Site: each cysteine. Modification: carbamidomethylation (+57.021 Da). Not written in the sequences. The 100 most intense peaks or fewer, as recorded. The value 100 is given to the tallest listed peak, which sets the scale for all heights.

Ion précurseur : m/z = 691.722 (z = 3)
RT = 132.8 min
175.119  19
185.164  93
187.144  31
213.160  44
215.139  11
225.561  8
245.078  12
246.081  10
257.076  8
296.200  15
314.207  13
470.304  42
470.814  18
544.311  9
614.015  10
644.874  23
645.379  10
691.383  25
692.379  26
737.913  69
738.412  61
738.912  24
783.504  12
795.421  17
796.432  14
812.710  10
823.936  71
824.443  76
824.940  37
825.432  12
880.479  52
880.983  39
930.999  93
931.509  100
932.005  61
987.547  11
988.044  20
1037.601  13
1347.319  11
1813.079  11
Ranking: {"VLTLGDWAYDRPVLVLSR": "near certain"}
Mods: none
Molecular formula: C96H153N25O26
Theoretical neutral mass: 2072.1419 Da
Matched intensity: 85%
Bond coverage: 10 of 17
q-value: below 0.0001
Protein match: Deaminase-reductase (RibD domain) (Rmet_5103, Q1LD14)
Species: Cupriavidus metallidurans
Neutral mass: 2072.144 Da
Stretches of unproven order: A8-D10, P12-S17
Interpreted peaks:
175.119 → y1
185.164 → a2
187.144 → int(LT-CO)
213.160 → b2
215.139 → int(LT)
296.200 → b3-H2O
314.207 → b3
470.304 → y8^2
644.874 → y11^2
645.379 → y11^2 13C
737.913 → y12^2
738.412 → y12^2 13C
738.912 → y12^2 13C2
783.504 → y7
795.421 → y13^2
823.936 → y14^2
824.443 → y14^2 13C
824.940 → y14^2 13C2
880.479 → y15^2
880.983 → y15^2 13C
930.999 → y16^2
931.509 → y16^2 13C
932.005 → y16^2 13C2
987.547 → y17^2
988.044 → y17^2 13C
1037.601 → y9-NH3

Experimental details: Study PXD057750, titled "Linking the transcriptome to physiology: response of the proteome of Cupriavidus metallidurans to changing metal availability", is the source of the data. Taxonomy: Cupriavidus metallidurans CH34. Ultrasonication, ultracentrifugation into soluble and membrane fractions, SP3 digestion with trypsin/Lys-C, C18 cleanup; 180 min nanoLC gradient, Orbitrap Exploris 480 with FAIMS, label-free. Conditions of this sample: medium: Tris-buffered mineral salt medium with sodium gluconate. Cleaved with trypsin. Mass spectrometer Orbitrap Exploris 480, fragmentation HCD.